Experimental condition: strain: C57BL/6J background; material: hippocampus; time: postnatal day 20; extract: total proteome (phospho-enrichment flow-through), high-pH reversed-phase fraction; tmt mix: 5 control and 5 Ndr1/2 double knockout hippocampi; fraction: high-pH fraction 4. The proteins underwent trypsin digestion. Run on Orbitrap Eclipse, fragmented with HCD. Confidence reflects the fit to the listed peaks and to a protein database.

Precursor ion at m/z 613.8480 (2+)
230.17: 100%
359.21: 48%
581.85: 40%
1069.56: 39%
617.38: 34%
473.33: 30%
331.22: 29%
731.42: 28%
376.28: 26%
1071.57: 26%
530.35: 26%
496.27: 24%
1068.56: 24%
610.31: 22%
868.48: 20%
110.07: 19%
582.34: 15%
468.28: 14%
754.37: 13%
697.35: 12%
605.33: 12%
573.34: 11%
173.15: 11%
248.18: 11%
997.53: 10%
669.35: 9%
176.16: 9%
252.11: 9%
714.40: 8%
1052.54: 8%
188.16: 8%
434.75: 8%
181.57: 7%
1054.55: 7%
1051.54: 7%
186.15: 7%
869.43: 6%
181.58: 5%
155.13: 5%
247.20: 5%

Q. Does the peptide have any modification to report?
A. Yes. Mods: a TMT 6/10/11-plex tag on the N-terminus and a TMT 6/10/11-plex tag on K7.

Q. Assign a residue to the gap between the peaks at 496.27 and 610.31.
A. Difference 114.04, in line with asparagine (N) (residue mass 114.04).

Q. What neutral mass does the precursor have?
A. 1225.681 Da [(m/z − 1.00728) × 2].

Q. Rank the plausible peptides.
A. (tmt)-EHNSGPK(tmt) (0.99)

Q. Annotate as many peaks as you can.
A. 110.07: H immonium | 230.17: intact tag | 252.11: int HN | 331.22: a1 | 359.21: b1 | 376.28: y1 | 434.75: y6(2+) | 468.28: a2 | 473.33: y2 | 496.27: b2 | 530.35: y3 | 605.33: parent-NH3(2+) | 610.31: b3 | 617.38: y4 | 669.35: a4 | 697.35: b4 | 714.40: y5-NH3 | 731.42: y5 | 754.37: b5 | 868.48: y6

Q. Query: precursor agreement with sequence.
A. The error is -0.5 ppm relative to the theoretical m/z of 613.8483.

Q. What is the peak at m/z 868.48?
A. m/z 868.48 = y6; the last 6 residues (HNSGPK), charge 1+.

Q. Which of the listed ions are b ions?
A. b1, b2, b3, b4 and b5.

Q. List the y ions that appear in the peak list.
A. y1, y2, y3, y4, y5 and y6.